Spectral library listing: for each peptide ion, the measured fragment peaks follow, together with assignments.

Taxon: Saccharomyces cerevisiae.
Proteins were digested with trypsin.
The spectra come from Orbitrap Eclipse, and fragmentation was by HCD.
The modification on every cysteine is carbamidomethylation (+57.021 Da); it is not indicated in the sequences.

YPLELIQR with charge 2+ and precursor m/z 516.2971
(1853.086, 31)
(1702.465, 30)
(843.086, 30)
(795.882, 30)
(771.466, 80) (y6)
(658.384, 70) (y5)
(529.345, 31) (y4)
(443.497, 26)
(434.766, 93) (y7^2)
(358.964, 26)
(338.540, 23)
(288.666, 24)
(262.954, 27)
(197.875, 25)
(183.148, 27)
(181.630, 100)
(168.054, 22)
(154.009, 21)
Confidence: secure, 99%